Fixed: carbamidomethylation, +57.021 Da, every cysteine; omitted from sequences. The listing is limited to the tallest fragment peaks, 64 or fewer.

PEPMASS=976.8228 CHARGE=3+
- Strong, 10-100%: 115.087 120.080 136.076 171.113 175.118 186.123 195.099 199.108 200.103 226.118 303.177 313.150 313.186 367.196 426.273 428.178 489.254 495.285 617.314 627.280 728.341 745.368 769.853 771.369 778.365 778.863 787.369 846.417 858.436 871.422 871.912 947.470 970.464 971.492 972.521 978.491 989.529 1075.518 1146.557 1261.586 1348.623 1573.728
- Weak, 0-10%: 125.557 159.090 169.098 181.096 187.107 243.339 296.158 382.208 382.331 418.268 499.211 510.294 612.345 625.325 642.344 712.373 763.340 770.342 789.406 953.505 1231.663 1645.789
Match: QALLTDFSLPTPAPQSDAQTTQQWQR
Confidence: 99%
Modified residues: none | Theoretical neutral mass: 2927.4413 Da | Precursor error: +1.8 ppm | Stretches of unproven order: Q1-A2, T5-D6, S8-L9, P10-T11, P12-A13, P14-Q15
Fragment assignments:
787.369: y13++
947.470: y7
226.118: internal PQ
871.422: y15++
175.118: y1
1573.728: y13
846.417: y6
1348.623: y11
1146.557: y9
778.863: y13-NH3++
617.314: y4
489.254: y3
428.178: internal PQSD
303.177: y2
970.464: y17++
745.368: y5
1075.518: y8
778.365: y13-H2O++
367.196: internal PTPA
200.103: b2
1261.586: y10
858.436: b8-H2O
313.186: b3
199.108: internal PT
313.150: internal PQS
120.080: immonium F
171.113: internal PT-CO
989.529: b9
728.341: y5-NH3
426.273: b4
169.098: internal PA
510.294: b5-NH3
181.096: internal PT-H2O
642.344: b6
296.158: b3-NH3
499.211: internal PQSDA
625.325: b6-NH3
789.406: b7
159.090: immonium W

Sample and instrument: The protein sample was treated with trypsin for digestion. Instrument: Q Exactive; fragmentation: HCD.